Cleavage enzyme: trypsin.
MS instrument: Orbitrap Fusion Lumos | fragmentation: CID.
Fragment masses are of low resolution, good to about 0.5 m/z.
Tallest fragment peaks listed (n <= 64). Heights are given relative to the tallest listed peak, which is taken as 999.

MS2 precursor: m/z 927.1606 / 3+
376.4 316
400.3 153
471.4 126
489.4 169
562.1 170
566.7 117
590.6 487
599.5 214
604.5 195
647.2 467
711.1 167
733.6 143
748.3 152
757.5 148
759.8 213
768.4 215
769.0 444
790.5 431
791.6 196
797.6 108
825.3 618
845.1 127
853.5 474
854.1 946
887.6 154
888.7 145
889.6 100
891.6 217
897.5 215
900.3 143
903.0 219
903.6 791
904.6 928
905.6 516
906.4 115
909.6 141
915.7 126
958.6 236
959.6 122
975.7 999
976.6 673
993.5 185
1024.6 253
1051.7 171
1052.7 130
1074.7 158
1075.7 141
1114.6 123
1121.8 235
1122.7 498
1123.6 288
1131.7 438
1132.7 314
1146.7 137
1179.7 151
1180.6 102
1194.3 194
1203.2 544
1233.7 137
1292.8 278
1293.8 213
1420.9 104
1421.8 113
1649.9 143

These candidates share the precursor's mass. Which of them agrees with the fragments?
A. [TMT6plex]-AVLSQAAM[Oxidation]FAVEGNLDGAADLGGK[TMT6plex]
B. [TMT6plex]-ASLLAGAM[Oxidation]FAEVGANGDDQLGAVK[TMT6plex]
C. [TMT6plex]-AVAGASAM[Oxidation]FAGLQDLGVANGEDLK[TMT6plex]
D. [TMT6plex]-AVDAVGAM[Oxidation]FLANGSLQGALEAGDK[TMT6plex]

Pick C, [TMT6plex]-AVAGASAM[Oxidation]FAGLQDLGVANGEDLK[TMT6plex].

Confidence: firm, 99%
Peak annotations: y1 = 376.4; b2 = 400.3; b3 = 471.4; y2 = 489.4; b11²⁺ = 590.6; b5 = 599.5; y3 = 604.5; b12²⁺ = 647.2; b13²⁺ = 711.1; y4 = 733.6; b7 = 757.5; b14²⁺ = 768.4; y5 = 790.5; y5 M+1 = 791.6; b15²⁺ = 825.3; b16²⁺ = 853.5; y6-NH3 or b8-NH3 = 887.6; b17²⁺ = 903.0; y6 or b8 = 904.6; y7-NH3 = 958.6; y7-NH3 M+1 = 959.6; y7 = 975.7; y7 M+1 = 976.6; b9 = 1051.7; b9 M+1 = 1052.7; y8 = 1074.7; y9-NH3 = 1114.6; b10 = 1122.7; b10 M+1 = 1123.6; y9 = 1131.7; y9 M+1 = 1132.7; b11 = 1179.7; b11 M+1 = 1180.6; b12 = 1292.8; b12 M+1 = 1293.8; b13 = 1420.9; b13 M+1 = 1421.8